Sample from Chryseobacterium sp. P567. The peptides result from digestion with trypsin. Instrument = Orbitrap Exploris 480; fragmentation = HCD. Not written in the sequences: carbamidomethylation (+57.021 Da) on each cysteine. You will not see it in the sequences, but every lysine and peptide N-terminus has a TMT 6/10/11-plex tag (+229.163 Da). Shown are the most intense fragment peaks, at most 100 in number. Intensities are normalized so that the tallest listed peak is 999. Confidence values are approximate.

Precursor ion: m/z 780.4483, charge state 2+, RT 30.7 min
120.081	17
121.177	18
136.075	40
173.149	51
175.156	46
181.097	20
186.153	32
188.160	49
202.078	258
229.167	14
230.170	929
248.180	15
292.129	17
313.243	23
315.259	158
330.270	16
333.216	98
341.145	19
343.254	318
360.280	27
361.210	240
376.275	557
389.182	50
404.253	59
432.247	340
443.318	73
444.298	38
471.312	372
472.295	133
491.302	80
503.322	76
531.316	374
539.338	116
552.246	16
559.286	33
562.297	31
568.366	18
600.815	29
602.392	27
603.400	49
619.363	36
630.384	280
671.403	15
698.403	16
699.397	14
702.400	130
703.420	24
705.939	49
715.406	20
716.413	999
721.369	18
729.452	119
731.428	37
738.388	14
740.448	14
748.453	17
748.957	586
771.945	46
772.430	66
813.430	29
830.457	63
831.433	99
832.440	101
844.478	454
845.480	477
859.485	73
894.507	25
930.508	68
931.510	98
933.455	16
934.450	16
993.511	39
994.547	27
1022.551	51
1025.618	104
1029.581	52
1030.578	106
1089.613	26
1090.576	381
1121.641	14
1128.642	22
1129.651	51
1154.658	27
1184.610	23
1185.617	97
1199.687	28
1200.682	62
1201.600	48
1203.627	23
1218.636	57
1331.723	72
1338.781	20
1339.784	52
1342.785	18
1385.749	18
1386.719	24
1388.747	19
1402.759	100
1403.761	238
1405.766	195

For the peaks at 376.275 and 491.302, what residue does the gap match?
The interval measures 115.027 and matches aspartate (D), residue mass 115.027.

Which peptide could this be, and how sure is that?
MAVVVDPQDK, probability 99%

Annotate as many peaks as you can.
y4	716.413
tag ion	230.170
y1	376.275
b6 13C	845.480
b6	844.478
b3	531.316
b2	432.247
b4	630.384
b1	361.210
b5	729.452
y5 13C	832.440
y5	831.433
a1	333.216
y2	491.302
a3	503.322
y6	930.508
a2	404.253
y7	1029.581
y3	619.363
y5-H2O	813.430
y9	1199.687
a4	602.392
b9	1184.610
y8	1128.642
int(DPQ)	341.145
y4-H2O	698.403

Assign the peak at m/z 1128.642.
Peak at m/z 1128.642, assigned y8: the last 8 residues (VVVDPQDK), charge 1+.

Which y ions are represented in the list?
y1, y2, y3, y4, y5, y6, y7, y8 and y9.

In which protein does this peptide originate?
Phosphoribosylformylglycinamidine synthase (EU348_03130, A0A411DIW3, Chryseobacterium indologenes), residues 543 to 552.

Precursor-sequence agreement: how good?
The m/z calculates to 780.4470, so the error is +1.7 ppm.